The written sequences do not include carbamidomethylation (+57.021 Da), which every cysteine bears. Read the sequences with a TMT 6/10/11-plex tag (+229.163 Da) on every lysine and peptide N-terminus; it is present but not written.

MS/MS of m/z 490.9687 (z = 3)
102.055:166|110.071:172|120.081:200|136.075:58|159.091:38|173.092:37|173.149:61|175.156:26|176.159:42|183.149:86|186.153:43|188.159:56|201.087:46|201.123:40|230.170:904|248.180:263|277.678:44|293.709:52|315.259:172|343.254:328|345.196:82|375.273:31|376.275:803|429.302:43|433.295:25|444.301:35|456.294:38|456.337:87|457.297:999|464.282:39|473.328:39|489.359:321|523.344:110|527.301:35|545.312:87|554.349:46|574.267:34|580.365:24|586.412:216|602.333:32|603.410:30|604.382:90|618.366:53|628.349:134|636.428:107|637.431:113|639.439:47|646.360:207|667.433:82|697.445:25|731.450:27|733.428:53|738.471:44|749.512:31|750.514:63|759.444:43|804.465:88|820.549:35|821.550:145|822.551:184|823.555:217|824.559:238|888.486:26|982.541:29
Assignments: 376.275 = y1 +K; 489.359 = y2 +I; 604.382 = y3 +D; 733.428 = y4 +E; 804.465 = y5 +A; 343.254 = b1 +I; 457.297 = b2 +N; 554.349 = b3 +P; 667.433 = b4 +L; 738.471 = b5 +A; 982.541 = b7 +ED; 315.259 = a1; 429.302 = a2; 639.439 = a4; 102.055 = immonium E; 230.170 = intact tag
Matches:
#1 INPLAEDIK 99%
Calculated monoisotopic mass: 1469.8859 Da | Precursor mass error: -1.1 ppm | Intensity explained: 52% | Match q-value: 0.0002 | Precursor neutral mass: 1469.884 Da

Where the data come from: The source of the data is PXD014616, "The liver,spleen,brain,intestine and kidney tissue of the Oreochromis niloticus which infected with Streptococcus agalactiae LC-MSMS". Organism of origin: Oreochromis niloticus niloticus. The sample: fraction: 10. Protease used: trypsin. Tandem mass spectra were obtained on Q Exactive by means of HCD fragmentation.